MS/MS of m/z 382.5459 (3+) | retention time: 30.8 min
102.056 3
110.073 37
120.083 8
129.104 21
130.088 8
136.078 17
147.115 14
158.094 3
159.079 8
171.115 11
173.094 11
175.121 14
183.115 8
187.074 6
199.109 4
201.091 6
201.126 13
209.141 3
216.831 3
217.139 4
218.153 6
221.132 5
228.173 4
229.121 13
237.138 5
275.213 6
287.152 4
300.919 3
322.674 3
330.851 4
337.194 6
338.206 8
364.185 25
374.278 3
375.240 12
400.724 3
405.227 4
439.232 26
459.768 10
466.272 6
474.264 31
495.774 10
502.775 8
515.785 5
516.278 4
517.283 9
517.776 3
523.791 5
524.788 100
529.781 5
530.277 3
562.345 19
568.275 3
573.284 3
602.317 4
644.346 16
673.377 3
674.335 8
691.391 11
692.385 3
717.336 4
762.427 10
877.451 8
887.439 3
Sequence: PTFRPGDTVR (very high, 99%)
Modifications: none; Elemental formula: C50H80N16O15; Calculated mass: 1144.5989 Da; Cleavages seen: 6 of 9; Source protein: Large ribosomal subunit protein bL19 (rplS, A0A2R8A0K7); Location: 18-27; Species: Carnobacterium divergens; Neutral mass: 1144.616 Da; Cleavage: one end was not made by the enzyme; Order not shown by the fragments: P5-D7, T8-V9
Explained peaks:
524.788: y9++
474.264: y8++
644.346: y6
175.121: y1
375.240: y3
171.115: a2
120.083: imm(F)
515.785: y9-H2O++
405.227: TFR internal
516.278: y9-NH3++
199.109: b2
400.724: y7++
322.674: y6++
158.094: y1-NH3

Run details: Recorded for this sample: material: bacterial cells; medium: meat simulation medium; time: exponential growth phase. The proteins underwent trypsin digestion. Fragmentation: HCD; instrument: Q Exactive HF-X.